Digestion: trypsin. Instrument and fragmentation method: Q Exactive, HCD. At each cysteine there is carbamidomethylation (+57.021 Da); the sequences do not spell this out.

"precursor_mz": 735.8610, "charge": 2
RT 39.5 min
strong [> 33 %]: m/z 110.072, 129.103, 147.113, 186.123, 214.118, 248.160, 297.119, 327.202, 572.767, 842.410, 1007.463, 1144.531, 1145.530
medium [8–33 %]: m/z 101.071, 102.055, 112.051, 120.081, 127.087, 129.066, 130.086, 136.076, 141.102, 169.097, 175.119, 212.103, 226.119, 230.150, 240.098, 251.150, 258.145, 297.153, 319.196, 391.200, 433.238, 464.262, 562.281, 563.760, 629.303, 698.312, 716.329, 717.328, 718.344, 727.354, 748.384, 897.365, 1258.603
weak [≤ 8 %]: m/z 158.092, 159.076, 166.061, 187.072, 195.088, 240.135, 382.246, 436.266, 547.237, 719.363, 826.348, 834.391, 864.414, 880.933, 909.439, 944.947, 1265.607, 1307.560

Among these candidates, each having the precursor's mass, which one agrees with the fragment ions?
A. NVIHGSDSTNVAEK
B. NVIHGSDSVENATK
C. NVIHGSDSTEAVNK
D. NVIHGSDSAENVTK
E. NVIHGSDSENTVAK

NVIHGSDSVENATK, candidate B.

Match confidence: 99%
Fragment annotation: 110.072 is imm. H, 186.123 is a2, 214.118 is b2, 572.767 is y11++, 1007.463 is y10, 129.103 is y1-H2O, 147.113 is y1, 1145.530 is y11 isotope, 1144.531 is y11, 327.202 is b3, 248.160 is y2, 130.086 is y1-NH3, 629.303 is y12++, 102.055 is imm. E, 464.262 is b4, 562.281 is y5, 251.150 is int IH, 230.150 is y2-H2O, 727.354 is p-NH3++, 563.760 is y11-H2O++, 433.238 is y4, 319.196 is y3, 748.384 is y7, 909.439 is b9, 195.088 is int HG, 436.266 is a4